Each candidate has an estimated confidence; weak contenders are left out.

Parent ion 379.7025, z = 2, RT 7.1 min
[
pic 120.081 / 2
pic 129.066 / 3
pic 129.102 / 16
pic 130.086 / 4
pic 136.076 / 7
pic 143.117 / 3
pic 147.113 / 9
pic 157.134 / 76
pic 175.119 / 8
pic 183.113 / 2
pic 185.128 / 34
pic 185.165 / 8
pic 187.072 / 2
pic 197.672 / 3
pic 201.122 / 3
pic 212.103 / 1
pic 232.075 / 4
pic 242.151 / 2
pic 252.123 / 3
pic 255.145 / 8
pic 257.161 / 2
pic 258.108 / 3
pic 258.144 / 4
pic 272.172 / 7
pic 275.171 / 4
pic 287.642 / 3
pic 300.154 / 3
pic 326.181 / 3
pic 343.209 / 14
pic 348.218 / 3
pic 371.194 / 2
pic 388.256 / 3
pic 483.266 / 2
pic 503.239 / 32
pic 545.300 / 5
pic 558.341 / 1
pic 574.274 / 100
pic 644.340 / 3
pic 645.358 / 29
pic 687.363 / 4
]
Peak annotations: y5 (574.274), a2 (157.134), b2 (185.128), y4 (503.239), y3 (343.209), y2-NH3 (255.145), y1 (175.119), y2 (272.172), AC[+57.0215] internal (232.075), y6 (687.363), y5 2+ (287.642), y3-NH3 (326.181), y4 2+ (252.123)
Best match: ALAC[+57.0215]APR - 0.99
Mass error: -0.1 ppm; From protein: Integrin alpha-9 (ITGA9, A0A2B4RYR4); Position in protein: 132-138; Taxon: Stylophora pistillata; Measured neutral mass: 757.390 Da

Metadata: The sample analysed here came from Stylophora pistillata. The study asks how two pocilloporid corals, Stylophora pistillata and Pocillopora damicornis, adjust their proteomes to ocean acidification. Colonies were kept for about two months in seawater at control (~480 ppm), moderate (~940 ppm) or high (~2800 ppm) pCO2, and whole-body tissue was analysed by label-free quantitative proteomics with three or more replicates per species and treatment. The sample: material: whole body tissue; treatment: seawater pCO2 ~940 ppm; time: 62 days; medium: seawater at 28 C; method: Q Exactive HF, label-free. The protease here was trypsin. These are HCD spectra.